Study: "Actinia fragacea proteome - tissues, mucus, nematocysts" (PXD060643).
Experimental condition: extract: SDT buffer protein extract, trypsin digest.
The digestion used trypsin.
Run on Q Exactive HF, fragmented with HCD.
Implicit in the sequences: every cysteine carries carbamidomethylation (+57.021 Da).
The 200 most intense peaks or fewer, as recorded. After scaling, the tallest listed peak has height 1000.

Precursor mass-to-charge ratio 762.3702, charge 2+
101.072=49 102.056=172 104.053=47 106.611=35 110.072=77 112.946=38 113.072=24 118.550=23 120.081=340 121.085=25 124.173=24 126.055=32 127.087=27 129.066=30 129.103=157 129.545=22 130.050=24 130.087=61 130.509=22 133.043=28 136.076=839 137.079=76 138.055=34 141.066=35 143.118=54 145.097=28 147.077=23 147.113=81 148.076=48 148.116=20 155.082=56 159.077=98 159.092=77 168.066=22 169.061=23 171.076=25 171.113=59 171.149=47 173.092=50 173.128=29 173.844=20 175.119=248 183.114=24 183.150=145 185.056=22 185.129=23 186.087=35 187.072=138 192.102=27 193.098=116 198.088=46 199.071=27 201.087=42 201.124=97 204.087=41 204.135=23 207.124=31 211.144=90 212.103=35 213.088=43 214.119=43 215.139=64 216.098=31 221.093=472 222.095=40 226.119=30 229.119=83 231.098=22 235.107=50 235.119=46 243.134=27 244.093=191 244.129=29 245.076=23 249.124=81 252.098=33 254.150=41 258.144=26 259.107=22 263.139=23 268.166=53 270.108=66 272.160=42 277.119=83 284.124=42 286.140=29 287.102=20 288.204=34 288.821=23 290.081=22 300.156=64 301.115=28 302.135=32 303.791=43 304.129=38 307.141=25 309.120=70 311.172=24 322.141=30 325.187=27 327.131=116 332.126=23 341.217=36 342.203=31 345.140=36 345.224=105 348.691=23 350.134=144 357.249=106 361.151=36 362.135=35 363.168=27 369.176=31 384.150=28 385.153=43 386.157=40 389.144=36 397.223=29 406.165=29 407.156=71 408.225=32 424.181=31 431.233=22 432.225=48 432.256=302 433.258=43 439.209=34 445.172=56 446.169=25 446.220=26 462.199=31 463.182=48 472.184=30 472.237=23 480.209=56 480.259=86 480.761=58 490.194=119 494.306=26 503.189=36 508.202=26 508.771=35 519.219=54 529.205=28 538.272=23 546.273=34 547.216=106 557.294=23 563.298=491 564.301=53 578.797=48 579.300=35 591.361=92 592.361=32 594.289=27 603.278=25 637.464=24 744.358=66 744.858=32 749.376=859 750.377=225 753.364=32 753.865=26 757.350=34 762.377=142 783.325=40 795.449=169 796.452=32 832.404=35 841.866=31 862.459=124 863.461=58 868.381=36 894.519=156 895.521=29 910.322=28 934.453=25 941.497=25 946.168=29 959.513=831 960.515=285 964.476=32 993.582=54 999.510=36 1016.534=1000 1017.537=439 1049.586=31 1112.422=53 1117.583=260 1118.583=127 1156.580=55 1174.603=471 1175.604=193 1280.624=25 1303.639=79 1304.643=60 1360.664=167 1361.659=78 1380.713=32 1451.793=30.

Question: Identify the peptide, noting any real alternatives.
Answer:
1) YGEGTGPIWMSGLR | 99%

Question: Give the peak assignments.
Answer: 102.056 -> Imm-E, 104.053 -> Imm-M, 127.087 -> int GP-CO, 136.076 -> Imm-Y, 137.079 -> Imm-Y iso1, 141.066 -> int GT-H2O, 143.118 -> int GL-CO, 155.082 -> int GP, 159.077 -> int GT, 159.092 -> Imm-W, 169.061 -> int GE-H2O, 171.113 -> int GL, 175.119 -> y1, 183.150 -> int PI-CO, 187.072 -> int GE, 193.098 -> a2, 198.088 -> int GTG-H2O, 211.144 -> int PI, 216.098 -> int GTG, 221.093 -> b2, 222.095 -> b2 iso1, 244.093 -> int GEG, 258.144 -> int SGL, 268.166 -> int GPI, 288.204 -> y2, 322.141 -> a3, 332.126 -> b3-H2O, 345.140 -> int GEGT, 345.224 -> y3, 350.134 -> b3, 389.144 -> b4-H2O, 397.223 -> int PIW, 407.156 -> b4, 432.256 -> y4, 433.258 -> y4 iso1, 480.209 -> a5, 480.259 -> y8++, 480.761 -> y8++ iso1, 490.194 -> b5-H2O, 508.202 -> b5, 508.771 -> y9++, 546.273 -> y5-NH3, 547.216 -> b6-H2O, 563.298 -> y5, 564.301 -> y5 iso1, 578.797 -> y11-H2O++, 579.300 -> y11-H2O++ iso1, 749.376 -> y6, 750.377 -> y6 iso1, 753.364 -> precursor-H2O++, 753.865 -> precursor-H2O++ iso1, 757.350 -> b8-H2O, 862.459 -> y7, 863.461 -> y7 iso1, 941.497 -> y8-H2O, 959.513 -> y8, 960.515 -> y8 iso1, 999.510 -> y9-NH3, 1016.534 -> y9, 1017.537 -> y9 iso1, 1117.583 -> y10, 1118.583 -> y10 iso1, 1174.603 -> y11, 1175.604 -> y11 iso1, 1303.639 -> y12, 1304.643 -> y12 iso1, 1360.664 -> y13, 1361.659 -> y13 iso1

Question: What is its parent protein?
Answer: Deleted in malignant brain tumors 1 protein-like (LOC116301324, A0A6P8IHA4, Actinia tenebrosa), residues 639 to 652; number of other genes with the same peptide: 1.

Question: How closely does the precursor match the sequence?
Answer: The calculated m/z equals 762.3692; accordingly, the error equals +1.3 ppm.